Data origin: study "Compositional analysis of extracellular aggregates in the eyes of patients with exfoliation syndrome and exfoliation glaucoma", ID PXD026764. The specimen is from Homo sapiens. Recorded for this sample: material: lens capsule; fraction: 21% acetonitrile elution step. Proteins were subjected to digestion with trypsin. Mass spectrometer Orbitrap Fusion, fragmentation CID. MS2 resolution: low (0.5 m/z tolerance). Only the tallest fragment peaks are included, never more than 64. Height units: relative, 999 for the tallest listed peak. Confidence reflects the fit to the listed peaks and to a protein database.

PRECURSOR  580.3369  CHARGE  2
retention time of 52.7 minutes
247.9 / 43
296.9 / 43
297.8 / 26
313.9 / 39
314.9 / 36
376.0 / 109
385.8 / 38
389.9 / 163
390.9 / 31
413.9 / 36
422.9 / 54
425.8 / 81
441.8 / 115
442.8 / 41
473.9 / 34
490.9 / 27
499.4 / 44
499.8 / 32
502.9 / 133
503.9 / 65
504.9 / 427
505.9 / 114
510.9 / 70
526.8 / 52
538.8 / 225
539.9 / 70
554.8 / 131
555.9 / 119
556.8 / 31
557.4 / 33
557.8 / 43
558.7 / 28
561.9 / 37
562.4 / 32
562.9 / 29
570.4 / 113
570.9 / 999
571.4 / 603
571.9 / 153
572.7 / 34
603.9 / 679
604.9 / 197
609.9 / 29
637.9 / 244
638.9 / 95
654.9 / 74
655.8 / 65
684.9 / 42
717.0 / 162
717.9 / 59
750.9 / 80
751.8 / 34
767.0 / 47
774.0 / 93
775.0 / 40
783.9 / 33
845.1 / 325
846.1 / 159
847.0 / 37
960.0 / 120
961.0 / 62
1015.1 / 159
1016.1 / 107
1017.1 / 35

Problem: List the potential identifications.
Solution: QWAGLVEK[TMT6plex] (0.90)

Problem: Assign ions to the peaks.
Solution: 296.9 = b_2-H2O, 376.0 = y_1, 385.8 = b_3, 422.9 = y_6++, 425.8 = b_4-NH3, 504.9 = y_2, 505.9 = y_2 M+1, 538.8 = b_5-NH3, 539.9 = b_5-NH3 M+1, 570.9 = precursor-H2O++, 603.9 = y_3, 604.9 = y_3 M+1, 637.9 = b_6-NH3, 638.9 = b_6-NH3 M+1, 654.9 = b_6, 717.0 = y_4, 717.9 = y_4 M+1, 767.0 = b_7-NH3, 774.0 = y_5, 775.0 = y_5 M+1, 783.9 = b_7, 845.1 = y_6, 846.1 = y_6 M+1